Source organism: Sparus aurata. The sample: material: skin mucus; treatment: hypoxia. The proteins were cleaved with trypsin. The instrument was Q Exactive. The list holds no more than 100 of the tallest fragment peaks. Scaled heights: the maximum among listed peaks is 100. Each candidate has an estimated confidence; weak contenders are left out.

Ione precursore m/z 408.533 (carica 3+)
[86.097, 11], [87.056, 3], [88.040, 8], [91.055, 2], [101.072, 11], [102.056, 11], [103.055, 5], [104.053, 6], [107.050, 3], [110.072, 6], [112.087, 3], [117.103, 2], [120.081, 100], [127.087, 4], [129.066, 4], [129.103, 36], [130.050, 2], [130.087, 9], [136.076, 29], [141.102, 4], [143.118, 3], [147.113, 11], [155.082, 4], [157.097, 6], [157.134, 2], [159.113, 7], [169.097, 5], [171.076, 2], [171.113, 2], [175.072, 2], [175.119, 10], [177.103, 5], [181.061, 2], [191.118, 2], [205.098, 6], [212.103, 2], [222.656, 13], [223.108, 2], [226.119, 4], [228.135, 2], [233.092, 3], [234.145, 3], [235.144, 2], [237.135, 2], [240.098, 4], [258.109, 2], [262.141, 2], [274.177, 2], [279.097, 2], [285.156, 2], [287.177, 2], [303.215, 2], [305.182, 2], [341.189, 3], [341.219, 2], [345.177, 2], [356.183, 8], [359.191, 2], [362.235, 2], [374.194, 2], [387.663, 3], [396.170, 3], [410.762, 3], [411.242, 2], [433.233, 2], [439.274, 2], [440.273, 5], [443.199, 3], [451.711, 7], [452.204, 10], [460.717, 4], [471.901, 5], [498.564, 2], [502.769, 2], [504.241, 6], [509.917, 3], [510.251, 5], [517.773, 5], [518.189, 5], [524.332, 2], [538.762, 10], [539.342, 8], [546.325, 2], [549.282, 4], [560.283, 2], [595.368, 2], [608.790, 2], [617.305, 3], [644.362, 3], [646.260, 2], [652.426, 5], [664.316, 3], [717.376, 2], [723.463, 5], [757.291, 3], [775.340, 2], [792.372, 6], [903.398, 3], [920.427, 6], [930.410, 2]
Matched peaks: {"y1": 147.113, "y2": 262.141, "y4": 549.282, "y6": 792.372, "y7": 920.427, "y7 2+": 460.717, "y8 2+": 510.251, "y9 2+": 538.762, "b2": 205.098, "b5": 560.283, "y1-H2O": 129.103, "y1-NH3": 130.087, "y6-NH3": 775.340, "y7-NH3": 903.398, "y7-H2O 2+": 451.711, "y7-NH3 2+": 452.204, "a2": 177.103, "int. GVQ": 285.156, "immonium D": 88.040, "immonium Q": 101.072, "immonium M": 104.053, "immonium R-NH3": 112.087, "immonium F": 120.081}
Top candidate: FGVQQDRMDK
Estimated probability: 0.99
Other possibilities: none found
PTMs: none; Calculated mass: 1222.5765 Da; Share of listed intensity explained: 47%; Bond coverage: 8 of 9; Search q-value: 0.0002; Organism: Sparus aurata; Observed mass: 1222.577 Da
Likely interfering peptide: QEYDESGPAIVHRK [z=4] - b2 258.109, y2 303.215, y3 440.273, y4 539.342, y5 652.426, y6 723.463